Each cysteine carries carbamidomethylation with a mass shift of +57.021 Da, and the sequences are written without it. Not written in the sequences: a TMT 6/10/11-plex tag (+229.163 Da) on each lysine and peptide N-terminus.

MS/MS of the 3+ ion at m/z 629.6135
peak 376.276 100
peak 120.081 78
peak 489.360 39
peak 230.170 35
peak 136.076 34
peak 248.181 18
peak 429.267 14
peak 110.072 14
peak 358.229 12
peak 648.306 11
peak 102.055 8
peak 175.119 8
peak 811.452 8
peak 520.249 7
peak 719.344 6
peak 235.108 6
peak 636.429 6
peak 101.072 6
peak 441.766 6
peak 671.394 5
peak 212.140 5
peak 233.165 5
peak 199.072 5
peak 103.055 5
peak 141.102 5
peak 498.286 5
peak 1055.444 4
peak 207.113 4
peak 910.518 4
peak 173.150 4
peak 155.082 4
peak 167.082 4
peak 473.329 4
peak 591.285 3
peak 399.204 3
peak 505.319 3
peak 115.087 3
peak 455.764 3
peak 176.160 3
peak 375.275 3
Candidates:
1) QAS[Phospho]ES[Phospho]EDDFIK - 0.98
Calculated monoisotopic mass: 1885.8154 Da; Explained intensity: 61%; Source protein: Ubinuclein-1 (UBN1, Q9NPG3); Location: 171-181; Order not shown by the fragments: S3-D8
Annotation: [(101.072, "imm. Q"), (102.055, "imm. E"), (120.081, "imm. F"), (230.170, "whole tag"), (358.229, "b1"), (376.276, "y1"), (429.267, "b2"), (489.360, "y2"), (498.286, "b3-H3PO4"), (636.429, "y3")]

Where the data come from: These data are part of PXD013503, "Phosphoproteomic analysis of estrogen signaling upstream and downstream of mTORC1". The material is from Homo sapiens. Conditions of this sample: strain: MCF-7; material: cells; mixed conditions: estrogen; estrogen plus rapamycin. The mass spectrometer was Q Exactive.